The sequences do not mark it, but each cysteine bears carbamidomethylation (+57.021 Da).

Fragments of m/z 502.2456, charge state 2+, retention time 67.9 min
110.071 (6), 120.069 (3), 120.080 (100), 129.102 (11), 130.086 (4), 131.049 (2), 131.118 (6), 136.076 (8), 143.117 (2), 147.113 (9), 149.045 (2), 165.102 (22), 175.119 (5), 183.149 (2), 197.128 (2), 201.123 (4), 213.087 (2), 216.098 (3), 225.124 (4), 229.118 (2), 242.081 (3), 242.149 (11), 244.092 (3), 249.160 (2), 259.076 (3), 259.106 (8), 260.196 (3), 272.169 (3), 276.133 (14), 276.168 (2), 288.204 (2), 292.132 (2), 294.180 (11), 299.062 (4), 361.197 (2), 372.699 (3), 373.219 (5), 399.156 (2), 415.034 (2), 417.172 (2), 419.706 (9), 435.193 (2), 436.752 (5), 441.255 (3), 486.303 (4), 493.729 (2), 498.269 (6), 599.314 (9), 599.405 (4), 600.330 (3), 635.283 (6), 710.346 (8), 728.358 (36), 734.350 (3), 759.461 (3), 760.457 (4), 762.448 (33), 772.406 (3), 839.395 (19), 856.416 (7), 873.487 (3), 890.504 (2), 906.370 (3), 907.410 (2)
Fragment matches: immonium F = 120.080 | y1-H2O+ = 129.102 | y1-NH3+ = 130.086 | y1+ = 147.113 | b2-NH3+ = 259.106 | b2+ = 276.133 | y2-H2O+ = 276.168 | y2+ = 294.180 | y7-H2O++ = 419.706 | prec-NH3++ = 493.729 | y4+ = 498.269 | y5+ = 599.314 | y6-H2O+ = 710.346 | y6+ = 728.358 | y7-NH3+ = 839.395 | y7+ = 856.416
Putative IDs: {"FQETGFFK": 0.99}
Mods: none
Chemical formula: C49H66N10O13
Precursor mass error: -4.4 ppm
Matched intensity: 55%
Cleavages seen: 6 of 7
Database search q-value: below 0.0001
Order not fixed by the main ion series: G5-F6
Further peaks fit a co-eluting peptide: IQYLITPR/2 at m/z 502.30, with y1+ = 175.119 | b2+ = 242.149 | y2+ = 272.169 | y3+ = 373.219 | y4+ = 486.303 | y6+ = 762.448 | y7+ = 890.504

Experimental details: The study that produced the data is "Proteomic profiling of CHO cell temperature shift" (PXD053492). organism=Cricetulus griseus. The sample: strain: CHO-K1 (monoclonal antibody producing); material: cells; medium: SFM-II; treatment: temperature shift to 31 °C. Digestion enzyme: trypsin. The instrument was Orbitrap Eclipse, and the fragmentation method was HCD.